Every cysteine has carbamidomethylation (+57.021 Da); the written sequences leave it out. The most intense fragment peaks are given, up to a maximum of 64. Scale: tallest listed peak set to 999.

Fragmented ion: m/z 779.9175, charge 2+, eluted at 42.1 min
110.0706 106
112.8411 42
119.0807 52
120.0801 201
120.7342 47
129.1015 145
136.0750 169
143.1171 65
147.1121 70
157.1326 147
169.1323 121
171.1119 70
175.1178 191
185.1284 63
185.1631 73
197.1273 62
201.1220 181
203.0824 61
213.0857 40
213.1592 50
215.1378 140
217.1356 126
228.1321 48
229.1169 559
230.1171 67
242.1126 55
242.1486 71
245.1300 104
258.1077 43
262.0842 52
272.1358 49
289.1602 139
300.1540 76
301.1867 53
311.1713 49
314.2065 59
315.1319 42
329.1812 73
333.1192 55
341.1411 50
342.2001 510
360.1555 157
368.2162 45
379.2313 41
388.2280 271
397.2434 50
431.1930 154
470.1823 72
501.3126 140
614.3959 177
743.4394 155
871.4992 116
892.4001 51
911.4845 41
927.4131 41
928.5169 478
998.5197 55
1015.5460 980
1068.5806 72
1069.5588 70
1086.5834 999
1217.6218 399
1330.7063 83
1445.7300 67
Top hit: IDLMASGQELIVNR - 99%
Modified residues: none | Chemical formula: C66H115N19O22S | Theoretical neutral mass: 1557.8185 Da | Intensity explained: 73% | Backbone bonds with an ion: 13 of 13 | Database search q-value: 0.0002
Assigned peaks:
110.0706 106 none
112.8411 42 none
119.0807 52 none
120.0801 201 none
120.7342 47 none
129.1015 145 none
136.0750 169 none
143.1171 65 none
147.1121 70 none
157.1326 147 none
169.1323 121 none
171.1119 70 none
175.1178 191 y1
185.1284 63 none
185.1631 73 IV-28 internal
197.1273 62 none
201.1220 181 a2
203.0824 61 MA internal
213.0857 40 none
213.1592 50 IV internal
215.1378 140 none
217.1356 126 LM-28 internal
228.1321 48 none
229.1169 559 b2
230.1171 67 none
242.1126 55 none
242.1486 71 none
245.1300 104 LM internal
258.1077 43 QE internal
262.0842 52 none
272.1358 49 y2-17
289.1602 139 y2
300.1540 76 none
301.1867 53 none
311.1713 49 none
314.2065 59 a3
315.1319 42 none
329.1812 73 none
333.1192 55 none
341.1411 50 none
342.2001 510 b3
360.1555 157 DLM internal
368.2162 45 none
379.2313 41 none
388.2280 271 y3
397.2434 50 none
431.1930 154 DLMA internal
470.1823 72 none
501.3126 140 y4
614.3959 177 y5
743.4394 155 y6
871.4992 116 y7
892.4001 51 none
911.4845 41 y8-17
927.4131 41 b9-18
928.5169 478 y8
998.5197 55 y9-17
1015.5460 980 y9
1068.5806 72 y10-18
1069.5588 70 y10-17
1086.5834 999 y10
1217.6218 399 y11
1330.7063 83 y12
1445.7300 67 y13

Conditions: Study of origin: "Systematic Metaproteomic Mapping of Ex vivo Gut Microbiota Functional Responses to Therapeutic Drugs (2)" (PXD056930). Sample conditions: organism: human gut metagenome; material: feces (ex vivo cultured gut microbiota). Enzyme used for proteolysis: trypsin. The spectra come from Orbitrap Exploris 480, and fragmentation was by HCD.